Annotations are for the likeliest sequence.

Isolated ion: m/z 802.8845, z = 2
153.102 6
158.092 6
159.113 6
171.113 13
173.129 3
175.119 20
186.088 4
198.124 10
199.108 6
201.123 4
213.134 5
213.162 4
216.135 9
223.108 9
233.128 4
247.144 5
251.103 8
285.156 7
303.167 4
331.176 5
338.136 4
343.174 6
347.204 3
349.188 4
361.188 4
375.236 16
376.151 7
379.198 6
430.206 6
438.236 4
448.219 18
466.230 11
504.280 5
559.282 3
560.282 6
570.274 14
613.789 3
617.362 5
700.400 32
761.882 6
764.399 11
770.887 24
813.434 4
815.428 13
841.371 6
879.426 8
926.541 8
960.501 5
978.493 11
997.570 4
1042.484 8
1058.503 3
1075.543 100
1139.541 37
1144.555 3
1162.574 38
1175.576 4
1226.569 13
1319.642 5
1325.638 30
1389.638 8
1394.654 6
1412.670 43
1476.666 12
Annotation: 175.119 is y1, 375.236 is y3, 504.280 is y4, 617.362 is y5, 764.399 is y6, 879.426 is y7, 1042.484 is y8, 1139.541 is y9, 570.274 is y9^2, 1226.569 is y10, 613.789 is y10^2, 1389.638 is y11, 1476.666 is y12, 216.135 is b2, 379.198 is b3, 466.230 is b4, 841.371 is b7, 158.092 is y1-NH3, 700.400 is y6-CH4SO, 815.428 is y7-CH4SO, 978.493 is y8-CH4SO, 1075.543 is y9-CH4SO, 1162.574 is y10-CH4SO, 1325.638 is y11-CH4SO, 1412.670 is y12-CH4SO, 198.124 is b2-H2O, 199.108 is b2-NH3, 361.188 is b3-H2O, 448.219 is b4-H2O, 438.236 is a4, 770.887 is p-CH4SO^2, 338.136 is int. SYS, 376.151 is int. PYD
Top hit: KSYSPYDM(+15.99)LESIR
Certainty: confident
Calculated monoisotopic mass: 1603.7552 Da | Share of listed intensity explained: 77% | Bond coverage: 11 of 12 | Neutral mass: 1603.754 Da | Termini: one end was not made by the enzyme | Order taken from the database: S11-I12

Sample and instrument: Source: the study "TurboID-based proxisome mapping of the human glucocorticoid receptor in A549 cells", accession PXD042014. The sample derives from Homo sapiens. Recorded for this sample: strain: A549; material: cells; extract: streptavidin pull-down of biotinylated proteins. enzyme=trypsin. Fragmentation was carried out by HCD, with Q Exactive HF as the instrument.